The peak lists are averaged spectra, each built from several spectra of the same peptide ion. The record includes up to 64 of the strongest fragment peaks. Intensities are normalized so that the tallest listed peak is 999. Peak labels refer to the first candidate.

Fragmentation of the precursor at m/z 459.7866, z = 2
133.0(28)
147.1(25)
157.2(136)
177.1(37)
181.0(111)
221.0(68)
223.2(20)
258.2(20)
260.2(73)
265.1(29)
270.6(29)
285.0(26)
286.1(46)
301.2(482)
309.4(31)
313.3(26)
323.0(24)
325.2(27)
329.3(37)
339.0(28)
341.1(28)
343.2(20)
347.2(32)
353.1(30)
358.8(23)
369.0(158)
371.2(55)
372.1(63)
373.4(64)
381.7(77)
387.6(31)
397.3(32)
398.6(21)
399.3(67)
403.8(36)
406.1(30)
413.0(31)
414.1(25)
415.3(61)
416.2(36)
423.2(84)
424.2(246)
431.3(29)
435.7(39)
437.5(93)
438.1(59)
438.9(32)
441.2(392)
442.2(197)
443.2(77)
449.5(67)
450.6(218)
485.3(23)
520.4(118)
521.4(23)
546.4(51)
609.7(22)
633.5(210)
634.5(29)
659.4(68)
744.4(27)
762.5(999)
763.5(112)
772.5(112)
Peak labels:
m/z 147.1: y(1) +K
m/z 260.2: y(2) +L
m/z 373.4: y(3) +L
m/z 520.4: y(4) +F
m/z 633.5: y(5) +I
m/z 762.5: y(6) +E
m/z 157.2: b(2) +GV
m/z 286.1: b(3) +E
m/z 399.3: b(4) +I
m/z 546.4: b(5) +F
m/z 659.4: b(6) +L
m/z 772.5: b(7) +L
m/z 258.2: a(3)
m/z 450.6: precursor-H2O^2+
m/z 521.4: y(4) isotope
m/z 634.5: y(5) isotope
m/z 763.5: y(6) isotope
ID: GVEIFLLK (confidence 99%)
Modifications: none
Cleavages seen: 6 of 7
Source protein: Midasin (mdn1, O94248)
Species: Schizosaccharomyces pombe
Residues the ladder does not order: G1-V2

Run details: This one is from Schizosaccharomyces pombe. Precursor fragmentation: CID. Fragments were measured at unit resolution, so match them within 0.5 m/z.